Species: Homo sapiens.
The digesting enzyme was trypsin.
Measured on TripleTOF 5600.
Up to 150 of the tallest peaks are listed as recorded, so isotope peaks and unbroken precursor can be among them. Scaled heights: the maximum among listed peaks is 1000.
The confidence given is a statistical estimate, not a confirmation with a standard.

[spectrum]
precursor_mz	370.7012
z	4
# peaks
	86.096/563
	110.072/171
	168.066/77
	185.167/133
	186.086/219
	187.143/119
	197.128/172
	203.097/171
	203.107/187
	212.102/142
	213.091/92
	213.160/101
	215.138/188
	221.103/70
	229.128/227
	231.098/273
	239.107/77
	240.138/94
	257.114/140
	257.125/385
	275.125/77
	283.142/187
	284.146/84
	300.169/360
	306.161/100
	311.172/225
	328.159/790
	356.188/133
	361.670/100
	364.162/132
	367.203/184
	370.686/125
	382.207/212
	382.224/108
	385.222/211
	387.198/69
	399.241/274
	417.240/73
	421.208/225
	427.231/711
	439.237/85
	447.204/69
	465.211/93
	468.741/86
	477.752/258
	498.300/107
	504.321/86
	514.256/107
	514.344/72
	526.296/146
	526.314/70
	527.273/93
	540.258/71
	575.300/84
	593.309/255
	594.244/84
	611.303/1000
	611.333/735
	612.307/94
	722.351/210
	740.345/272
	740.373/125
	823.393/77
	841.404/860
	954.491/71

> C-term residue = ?
K, that is, lysine.

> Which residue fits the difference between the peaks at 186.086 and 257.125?
The residue mass of alanine (A) is 71.037, which matches the gap of 71.039.

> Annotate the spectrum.
y5: 611.303
y7: 841.404
b5: 328.159
b6: 427.231
imm. L/I: 86.096
b4: 257.125
a5: 300.169
TE internal: 231.098
y6: 740.345
y8(2+): 477.752
y5-18: 593.309
a4: 229.128
y7(2+): 421.208
b3: 186.086
y3: 385.222
y6-18: 722.351
IT internal: 215.138
y3-18: 367.203
IT-18 internal: 197.128
imm. H: 110.072
b7: 526.296
VI-28 internal: 185.167
PEH internal: 364.162
IT-28 internal: 187.143
a7: 498.300
y4: 514.256
VI internal: 213.160
y5(2+): 306.161
y6-18(2+): 361.670
y5 13C: 612.307
PEHT internal: 465.211
y9(2+): 527.273
y8-18(2+): 468.741
y7-18: 823.393
y8: 954.491

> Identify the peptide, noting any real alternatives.
AGGAAVVITEPEHTK - 99%

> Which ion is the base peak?
m/z 611.303 is y5: the last 5 residues (PEHTK), charge 1+.

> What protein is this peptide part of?
Protein RCC2 (RCC2, Q9P258), residues 78 to 92.

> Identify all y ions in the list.
y3, y4, y5, y6, y7, y8 and y9.

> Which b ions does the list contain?
b3, b4, b5, b6 and b7.